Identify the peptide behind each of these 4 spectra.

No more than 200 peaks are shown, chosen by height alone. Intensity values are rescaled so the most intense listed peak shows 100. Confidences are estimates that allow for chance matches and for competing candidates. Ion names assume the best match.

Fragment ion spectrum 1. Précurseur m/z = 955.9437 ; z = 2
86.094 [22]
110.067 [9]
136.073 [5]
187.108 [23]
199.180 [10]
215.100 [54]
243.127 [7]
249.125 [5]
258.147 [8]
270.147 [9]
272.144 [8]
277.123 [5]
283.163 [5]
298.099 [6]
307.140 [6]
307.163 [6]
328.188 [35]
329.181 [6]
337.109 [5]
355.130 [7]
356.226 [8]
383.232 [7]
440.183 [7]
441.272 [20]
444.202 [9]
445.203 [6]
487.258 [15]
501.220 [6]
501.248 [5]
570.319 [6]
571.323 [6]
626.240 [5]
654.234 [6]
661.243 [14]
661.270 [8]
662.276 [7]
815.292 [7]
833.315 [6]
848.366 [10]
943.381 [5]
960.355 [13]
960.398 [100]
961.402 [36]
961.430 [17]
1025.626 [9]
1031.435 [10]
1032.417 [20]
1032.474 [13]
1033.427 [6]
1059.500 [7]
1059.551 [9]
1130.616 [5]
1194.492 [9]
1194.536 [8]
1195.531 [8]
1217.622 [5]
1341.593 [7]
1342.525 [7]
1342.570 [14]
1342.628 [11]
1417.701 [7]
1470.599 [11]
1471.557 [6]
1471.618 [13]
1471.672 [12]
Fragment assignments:
1342.525	y11+
1470.599	y12+ +Q
215.100	b2+ +DV
328.188	b3+ +I
441.272	b4+ +L
258.147	y2-H2O+
187.108	a2+
86.094	immonium L/I
ID: DVILQDDDVEC(cam)TMTEK
Reliability: good
Bonds covered: 4 of 15 | Protein match: Protein kinase C eta type (PRKCH, P24723) | Organism: Homo sapiens

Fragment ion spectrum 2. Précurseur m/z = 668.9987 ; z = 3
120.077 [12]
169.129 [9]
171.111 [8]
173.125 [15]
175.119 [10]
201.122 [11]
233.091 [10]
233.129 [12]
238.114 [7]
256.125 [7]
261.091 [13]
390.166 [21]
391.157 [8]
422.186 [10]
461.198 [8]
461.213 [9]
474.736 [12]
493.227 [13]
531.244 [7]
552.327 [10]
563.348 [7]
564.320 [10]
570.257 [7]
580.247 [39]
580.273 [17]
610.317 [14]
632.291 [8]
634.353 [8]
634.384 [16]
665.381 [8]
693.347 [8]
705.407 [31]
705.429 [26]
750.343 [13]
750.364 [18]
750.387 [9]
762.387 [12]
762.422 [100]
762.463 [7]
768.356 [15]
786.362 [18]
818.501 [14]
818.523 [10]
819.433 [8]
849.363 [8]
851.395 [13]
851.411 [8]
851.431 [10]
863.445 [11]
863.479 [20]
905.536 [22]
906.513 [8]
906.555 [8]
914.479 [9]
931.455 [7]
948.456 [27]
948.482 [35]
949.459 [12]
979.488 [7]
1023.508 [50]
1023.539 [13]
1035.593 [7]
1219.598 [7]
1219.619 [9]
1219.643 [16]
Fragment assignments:
175.119	y1+ +R
564.320	y4+ +FLE
762.422	y6+ +PT
863.479	y7+ +T
1023.508	y8+ +C(cam)
1219.619	y10+ +PV
610.317	y10++
201.122	b2+ +TV
531.244	b5+ +DSQ
786.362	b8+ +GPT
570.257	b6-H2O+
768.356	b8-H2O+
173.125	a2+
ID: TVDSQGPTPVC(cam)TPTFLER
Reliability: good
Bonds covered: 8 of 17 | Protein match: MKI67 FHA domain-interacting nucleolar phosphoprotein (NIFK, Q9BYG3) | Organism: Homo sapiens

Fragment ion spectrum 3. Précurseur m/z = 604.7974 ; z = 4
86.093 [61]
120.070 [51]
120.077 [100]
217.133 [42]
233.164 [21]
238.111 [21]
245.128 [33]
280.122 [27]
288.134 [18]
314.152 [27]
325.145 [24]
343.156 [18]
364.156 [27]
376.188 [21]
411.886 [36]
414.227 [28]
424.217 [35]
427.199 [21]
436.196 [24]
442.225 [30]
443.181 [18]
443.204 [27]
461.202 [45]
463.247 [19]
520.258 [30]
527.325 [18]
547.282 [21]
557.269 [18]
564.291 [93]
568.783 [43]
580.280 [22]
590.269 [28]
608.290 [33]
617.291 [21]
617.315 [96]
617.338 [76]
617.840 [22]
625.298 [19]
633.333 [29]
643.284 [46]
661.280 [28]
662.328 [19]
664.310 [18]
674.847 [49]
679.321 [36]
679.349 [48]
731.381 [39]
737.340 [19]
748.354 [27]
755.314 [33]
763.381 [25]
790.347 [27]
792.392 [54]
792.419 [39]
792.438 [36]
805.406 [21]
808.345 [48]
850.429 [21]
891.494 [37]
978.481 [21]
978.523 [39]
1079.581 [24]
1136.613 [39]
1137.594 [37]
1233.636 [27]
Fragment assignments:
463.247	y3+ +C(cam)RK
564.291	y4+ +T
679.321	y5+ +D
792.392	y6+ +L
568.783	y10++
1233.636	y11+ +P
617.315	y11++
411.886	y11+++
731.381	y13++ +LD
661.280	b6+
808.345	b7+ +F
427.199	b4-H2O+
643.284	b6-H2O+
790.347	b7-H2O+
376.188	internal FLD
442.225	internal PGTSV
461.202	internal PFSE
86.093	immonium L/I
ID: EAPFSEFFLDPGTSVLDTC(cam)RK
Reliability: good
Bonds covered: 9 of 20 | Protein match: Tyrosine--tRNA ligase, mitochondrial (YARS2, Q9Y2Z4) | Organism: Homo sapiens

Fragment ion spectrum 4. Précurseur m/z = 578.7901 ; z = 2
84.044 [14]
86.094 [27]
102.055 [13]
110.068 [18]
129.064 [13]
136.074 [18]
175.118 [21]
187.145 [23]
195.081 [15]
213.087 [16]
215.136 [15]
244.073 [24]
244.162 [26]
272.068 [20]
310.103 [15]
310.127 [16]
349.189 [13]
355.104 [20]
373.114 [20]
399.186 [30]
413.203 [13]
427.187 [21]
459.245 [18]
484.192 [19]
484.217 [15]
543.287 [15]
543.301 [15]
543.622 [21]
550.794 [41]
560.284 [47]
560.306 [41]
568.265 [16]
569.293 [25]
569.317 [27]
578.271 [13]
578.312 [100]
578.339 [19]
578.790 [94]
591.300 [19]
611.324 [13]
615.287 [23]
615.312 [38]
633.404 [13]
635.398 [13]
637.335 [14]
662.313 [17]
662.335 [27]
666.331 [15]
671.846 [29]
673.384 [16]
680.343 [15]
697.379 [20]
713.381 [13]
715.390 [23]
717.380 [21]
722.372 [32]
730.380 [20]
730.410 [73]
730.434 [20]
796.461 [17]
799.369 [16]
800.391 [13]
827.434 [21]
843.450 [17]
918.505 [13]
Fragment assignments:
175.118	y1+ +R
459.245	y3+ +HF
560.284	y4+ +T
673.384	y5+ +I
730.410	y6+ +G
213.087	b2+ +(pyro)-QT
427.187	b4+ +DV
713.381	y6-NH3+
310.103	b3-H2O+
84.044	a1+
399.186	a4+
578.790	parent++
86.094	immonium L/I
110.068	immonium H
ID: (pyro)-QTDVGITHFR
Reliability: firm
Bonds covered: 6 of 9 | Protein match: Pre-mRNA-processing-splicing factor 8 (PRPF8, Q6P2Q9) | Organism: Homo sapiens

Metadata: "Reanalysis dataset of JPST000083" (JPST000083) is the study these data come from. Organism of origin: Homo sapiens. Deep proteome profiling of a human induced pluripotent stem cell line by single-shot LC-MS/MS on a two-meter monolithic silica C18 capillary column without prefractionation. there are no experimental groups. iPSC protein digest analysed without prefractionation on a two-meter monolithic silica C18 capillary column coupled to a TripleTOF 5600; data searched with ProteinPilot, X!Tandem and Comet against UniProt/Swiss-Prot human. Peptides were produced with trypsin as the protease. Which instrument? TripleTOF 5600.